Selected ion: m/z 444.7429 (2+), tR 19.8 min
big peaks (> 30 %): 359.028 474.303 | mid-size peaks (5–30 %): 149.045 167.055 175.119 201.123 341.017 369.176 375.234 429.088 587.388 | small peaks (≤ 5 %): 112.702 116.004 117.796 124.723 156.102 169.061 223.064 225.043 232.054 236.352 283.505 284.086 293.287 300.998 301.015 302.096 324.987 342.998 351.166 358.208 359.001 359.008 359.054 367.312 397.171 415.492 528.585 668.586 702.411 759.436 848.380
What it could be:
1) EGDIVK(lac)R - 0.75
Neutral mass: 887.471 Da
Fragment matches: b_2-H2O 169.061, y_1 175.119, b_3-H2O 284.086, b_3 302.096, y_2-NH3 358.208, y_2 375.234, b_4-H2O 397.171, y_3 474.303, y_4 587.388, y_5 702.411, y_6 759.436

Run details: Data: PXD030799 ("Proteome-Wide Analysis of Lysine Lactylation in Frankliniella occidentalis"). Species of origin: Frankliniella sp. BIOUG14947-G11. The sample: material: whole insect; extract: anti-lactyllysine immunoaffinity enrichment. The digestion used trypsin. MS/MS on Q Exactive HF, fragmentation by HCD.